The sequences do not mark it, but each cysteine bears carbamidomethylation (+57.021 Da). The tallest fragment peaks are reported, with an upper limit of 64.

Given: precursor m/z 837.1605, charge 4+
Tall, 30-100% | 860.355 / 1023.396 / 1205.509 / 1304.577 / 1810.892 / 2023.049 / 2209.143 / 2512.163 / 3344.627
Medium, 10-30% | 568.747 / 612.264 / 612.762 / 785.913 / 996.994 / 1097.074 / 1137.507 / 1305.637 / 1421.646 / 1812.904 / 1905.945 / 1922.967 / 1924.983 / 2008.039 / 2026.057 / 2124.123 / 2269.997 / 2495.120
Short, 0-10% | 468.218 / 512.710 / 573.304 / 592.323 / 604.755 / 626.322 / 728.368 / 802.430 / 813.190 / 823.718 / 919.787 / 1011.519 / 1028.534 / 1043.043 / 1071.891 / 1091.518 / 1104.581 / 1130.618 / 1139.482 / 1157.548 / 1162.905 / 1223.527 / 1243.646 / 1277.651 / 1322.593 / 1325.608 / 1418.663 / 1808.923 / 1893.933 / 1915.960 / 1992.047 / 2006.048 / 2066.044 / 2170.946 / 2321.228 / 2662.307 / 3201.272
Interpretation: RMPCAEDYLSVVLNQLCVLH[Oxidation]EKTPVSDR, 0.35
Precursor neutral mass: 3344.613 Da
Peak assignments: 568.747 (b9++) | 573.304 (y5) | 612.264 (b10++) | 802.430 (y7) | 860.355 (b7) | 1023.396 (b8) | 1097.074 (y19-NH3++) | 1205.509 (b10-H2O) | 1223.527 (b10) | 1243.646 (y21++) | 1304.577 (b11-H2O) | 1322.593 (b11) | 1421.646 (b12) | 1924.983 (y16) | 2006.048 (y17-H2O)

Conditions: Source species: Homo sapiens. The proteins had been digested by trypsin. For these measurements the instrument was maXis.